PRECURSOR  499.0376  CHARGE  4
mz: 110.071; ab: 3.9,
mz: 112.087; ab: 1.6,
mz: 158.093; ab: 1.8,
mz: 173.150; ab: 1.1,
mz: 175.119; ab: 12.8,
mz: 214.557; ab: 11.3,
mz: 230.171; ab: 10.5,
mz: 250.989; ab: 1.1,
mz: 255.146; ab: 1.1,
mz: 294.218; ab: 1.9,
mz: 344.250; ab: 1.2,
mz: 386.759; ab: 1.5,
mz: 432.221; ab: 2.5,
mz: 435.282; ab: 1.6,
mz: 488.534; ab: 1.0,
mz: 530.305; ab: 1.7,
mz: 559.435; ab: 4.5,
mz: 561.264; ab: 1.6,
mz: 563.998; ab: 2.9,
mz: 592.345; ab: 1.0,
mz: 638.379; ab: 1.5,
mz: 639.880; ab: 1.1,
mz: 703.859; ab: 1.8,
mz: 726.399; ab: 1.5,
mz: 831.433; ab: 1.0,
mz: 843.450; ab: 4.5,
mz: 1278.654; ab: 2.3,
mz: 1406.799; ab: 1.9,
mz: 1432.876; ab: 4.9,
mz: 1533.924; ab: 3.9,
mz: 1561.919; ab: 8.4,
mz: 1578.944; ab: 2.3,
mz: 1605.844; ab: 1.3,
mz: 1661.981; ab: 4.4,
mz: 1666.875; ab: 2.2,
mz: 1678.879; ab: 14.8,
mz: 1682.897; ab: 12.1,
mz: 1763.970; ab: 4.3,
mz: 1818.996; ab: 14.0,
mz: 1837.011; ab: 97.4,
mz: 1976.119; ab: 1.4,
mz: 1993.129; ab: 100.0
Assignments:
* 112.087 = R-NH3 immonium
* 158.093 = y1-NH3
* 175.119 = y1
* 230.171 = intact tag
* 294.218 = b1^2
* 386.759 = b3^2
* 432.221 = y3
* 435.282 = b6^3
* 559.435 = a1
* 561.264 = y4
* 563.998 = b9^3
* 703.859 = y10^2
* 1278.654 = y9
* 1432.876 = b7
* 1533.924 = a8
* 1561.919 = b8
* 1993.129 = parent
Possible sequences:
  (tmt)-K(tmt)QGSSK(tmt)EEQER | secure, 99%
Mods: a TMT 6/10/11-plex tag on the N-terminus, a TMT 6/10/11-plex tag on K1 and a TMT 6/10/11-plex tag on K6
Chemical formula: C75[13C]12H148N21[15N]3O28
Theoretical neutral mass: 1992.1209 Da
Mass error: +0.2 ppm
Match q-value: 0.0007
Protein's organism: Homo sapiens
Precursor neutral mass: 1992.121 Da
Order not fixed by the main ion series: S4-K6

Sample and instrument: Species of origin: Homo sapiens. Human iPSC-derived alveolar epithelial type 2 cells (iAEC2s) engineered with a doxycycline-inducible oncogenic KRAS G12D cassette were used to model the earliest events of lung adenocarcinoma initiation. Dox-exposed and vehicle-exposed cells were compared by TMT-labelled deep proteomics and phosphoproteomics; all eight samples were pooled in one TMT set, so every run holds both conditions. Experimental condition: strain: iPSC line with NKX2-1 GFP and SFTPC tdTomato reporters; material: iPSC-derived alveolar epithelial type 2 cells; genotype: doxycycline-inducible KRAS G12D in AAVS1; extract: whole proteome; tmt mix: doxycycline vs vehicle. Peptides were produced with trypsin as the protease. The mass spectrometer was Q Exactive HF-X. Processing: isotope clusters collapsed and converted to charge 1; other peaks left as measured.